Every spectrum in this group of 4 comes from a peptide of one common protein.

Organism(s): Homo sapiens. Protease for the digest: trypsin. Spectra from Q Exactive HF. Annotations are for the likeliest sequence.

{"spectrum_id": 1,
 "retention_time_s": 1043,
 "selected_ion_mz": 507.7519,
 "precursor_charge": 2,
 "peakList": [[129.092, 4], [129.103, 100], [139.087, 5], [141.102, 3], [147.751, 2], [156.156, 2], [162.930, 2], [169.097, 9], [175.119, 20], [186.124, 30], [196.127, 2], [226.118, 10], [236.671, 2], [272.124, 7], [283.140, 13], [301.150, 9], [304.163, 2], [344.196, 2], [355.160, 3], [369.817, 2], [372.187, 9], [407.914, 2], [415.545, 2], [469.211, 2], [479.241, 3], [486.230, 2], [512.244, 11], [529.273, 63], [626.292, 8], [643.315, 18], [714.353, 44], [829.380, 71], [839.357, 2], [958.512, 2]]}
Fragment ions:
| m/z | ion |
|---|---|
| 175.119 | y1 |
| 304.163 | y2 |
| 529.273 | y4 |
| 643.315 | y5 |
| 714.353 | y6 |
| 829.380 | y7 |
| 479.241 | y8^2 |
| 186.124 | b2 |
| 301.150 | b3 |
| 372.187 | b4 |
| 486.230 | b5 |
| 512.244 | y4-17 |
| 626.292 | y5-17 |
| 169.097 | b2-17 |
| 283.140 | b3-18 |
| 355.160 | b4-17 |
| 226.118 | internal PQ |
Suggested sequence: GKDANPQER (almost certain, 99%)

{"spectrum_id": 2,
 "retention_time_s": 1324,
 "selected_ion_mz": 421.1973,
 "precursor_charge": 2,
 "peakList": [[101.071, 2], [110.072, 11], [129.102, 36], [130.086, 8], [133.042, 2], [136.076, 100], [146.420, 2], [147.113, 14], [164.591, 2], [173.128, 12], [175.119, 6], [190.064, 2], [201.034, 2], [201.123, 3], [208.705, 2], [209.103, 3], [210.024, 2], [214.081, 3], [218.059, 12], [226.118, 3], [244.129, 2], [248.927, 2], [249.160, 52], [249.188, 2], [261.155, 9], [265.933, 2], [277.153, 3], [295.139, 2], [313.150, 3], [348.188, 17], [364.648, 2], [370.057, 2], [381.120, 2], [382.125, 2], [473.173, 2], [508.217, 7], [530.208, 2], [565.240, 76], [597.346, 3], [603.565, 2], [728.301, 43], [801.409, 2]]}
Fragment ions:
| m/z | ion |
|---|---|
| 147.113 | y1 |
| 261.155 | y2 |
| 348.188 | y3 |
| 508.217 | y4 |
| 565.240 | y5 |
| 728.301 | y6 |
| 277.153 | b2 |
| 129.102 | y1-18 |
| 130.086 | y1-17 |
| 244.129 | y2-17 |
| 249.160 | a2 |
| 190.064 | internal GC(cam)-28 |
| 218.059 | internal GC(cam) |
| 381.120 | internal YGC(cam) |
| 133.042 | C(cam) immonium |
| 136.076 | Y immonium |
Suggested sequence: LYGC(cam)SNK (almost certain, 99%)

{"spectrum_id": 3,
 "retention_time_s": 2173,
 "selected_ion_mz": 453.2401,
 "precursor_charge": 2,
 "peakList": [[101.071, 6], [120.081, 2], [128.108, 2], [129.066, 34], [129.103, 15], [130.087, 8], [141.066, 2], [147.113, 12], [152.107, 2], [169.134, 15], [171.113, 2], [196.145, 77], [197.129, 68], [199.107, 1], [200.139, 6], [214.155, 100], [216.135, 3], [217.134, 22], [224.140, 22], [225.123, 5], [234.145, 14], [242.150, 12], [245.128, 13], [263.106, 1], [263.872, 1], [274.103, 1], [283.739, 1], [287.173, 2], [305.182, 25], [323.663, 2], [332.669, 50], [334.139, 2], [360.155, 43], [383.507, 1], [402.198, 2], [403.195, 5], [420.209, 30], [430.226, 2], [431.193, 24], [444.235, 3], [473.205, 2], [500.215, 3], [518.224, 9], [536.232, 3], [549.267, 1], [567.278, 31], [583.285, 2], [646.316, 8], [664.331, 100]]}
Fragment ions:
| m/z | ion |
|---|---|
| 147.113 | y1 |
| 234.145 | y2 |
| 305.182 | y3 |
| 420.209 | y4 |
| 567.278 | y5 |
| 664.331 | y6 |
| 332.669 | y6^2 |
| 242.150 | b2 |
| 129.103 | y1-18 |
| 130.087 | y1-17 |
| 216.135 | y2-18 |
| 287.173 | y3-18 |
| 402.198 | y4-18 |
| 549.267 | y5-18 |
| 646.316 | y6-18 |
| 323.663 | y6-18^2 |
| 224.140 | b2-18 |
| 225.123 | b2-17 |
| 583.285 | b5-18 |
| 101.071 | a1 |
| 214.155 | a2 |
| 444.235 | p-18^2 |
| 217.134 | internal PF-28 |
| 245.128 | internal PF |
| 274.103 | internal DAS |
| 334.139 | internal FDA |
| 360.155 | internal PFD |
| 431.193 | internal PFDA |
| 518.224 | internal PFDAS |
| 120.081 | F immonium |
Suggested sequence: QIPFDASK (almost certain, 99%)

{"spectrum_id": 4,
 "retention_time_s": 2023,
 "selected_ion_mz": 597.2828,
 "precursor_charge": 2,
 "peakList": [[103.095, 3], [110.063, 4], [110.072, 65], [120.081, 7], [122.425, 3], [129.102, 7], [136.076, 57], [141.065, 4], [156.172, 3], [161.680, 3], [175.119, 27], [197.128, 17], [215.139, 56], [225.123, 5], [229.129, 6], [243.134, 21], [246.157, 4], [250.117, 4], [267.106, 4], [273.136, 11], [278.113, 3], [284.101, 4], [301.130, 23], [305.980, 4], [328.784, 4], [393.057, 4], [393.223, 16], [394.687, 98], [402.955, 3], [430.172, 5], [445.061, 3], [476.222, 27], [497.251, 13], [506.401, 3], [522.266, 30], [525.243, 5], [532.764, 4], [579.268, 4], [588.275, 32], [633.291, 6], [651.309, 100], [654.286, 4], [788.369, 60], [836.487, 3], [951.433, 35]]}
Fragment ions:
| m/z | ion |
|---|---|
| 175.119 | y1 |
| 246.157 | y2 |
| 393.223 | y3 |
| 522.266 | y4 |
| 651.309 | y5 |
| 788.369 | y6 |
| 394.687 | y6^2 |
| 951.433 | y7 |
| 476.222 | y7^2 |
| 532.764 | y8^2 |
| 243.134 | b2 |
| 229.129 | y2-17 |
| 225.123 | b2-18 |
| 525.243 | b4-18 |
| 654.286 | b5-18 |
| 215.139 | a2 |
| 588.275 | p-18^2 |
| 267.106 | internal HE |
| 273.136 | internal YH-28 |
| 301.130 | internal YH |
| 430.172 | internal YHE |
| 110.072 | H immonium |
| 120.081 | F immonium |
| 136.076 | Y immonium |
Suggested sequence: ELYHEEFAR (almost certain, 99%)

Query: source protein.
Scinderin (SCIN, Q9Y6U3).

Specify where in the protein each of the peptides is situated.
ELYHEEFAR (4-12), GKDANPQER (298-306), QIPFDASK (370-377), LYGCSNK (616-622).

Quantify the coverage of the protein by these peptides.
They cover 5% of the protein, 33 of its 715 residues.